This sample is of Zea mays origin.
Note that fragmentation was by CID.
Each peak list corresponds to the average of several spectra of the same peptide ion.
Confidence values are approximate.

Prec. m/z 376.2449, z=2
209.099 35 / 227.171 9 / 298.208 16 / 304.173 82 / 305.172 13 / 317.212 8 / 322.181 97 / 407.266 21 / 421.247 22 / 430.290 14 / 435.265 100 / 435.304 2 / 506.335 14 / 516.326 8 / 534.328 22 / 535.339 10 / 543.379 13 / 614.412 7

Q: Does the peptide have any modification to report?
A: Negative.

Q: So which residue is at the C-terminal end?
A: Lysine, written K.

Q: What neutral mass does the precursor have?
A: Taking the proton mass 1.00728 off the m/z and then multiplying by 2 gives 750.475 Da.

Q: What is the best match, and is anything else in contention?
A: HALLVAK
Confidence: 99%

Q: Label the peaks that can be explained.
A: 209.099 (b(2)) | 227.171 (int LL) | 298.208 (int ALL) | 304.173 (b(3)-H2O) | 305.172 (b(3)-H2O 13C) | 317.212 (y(3)) | 322.181 (b(3)) | 407.266 (a(4)) | 430.290 (y(4)) | 435.265 (b(4)) | 506.335 (a(5)) | 516.326 (b(5)-H2O) | 534.328 (b(5)) | 535.339 (b(5) 13C) | 543.379 (y(5)) | 614.412 (y(6))

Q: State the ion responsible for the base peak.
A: m/z 435.265 corresponds to b(4), i.e. the first 4 residues (HALL), charge 1+.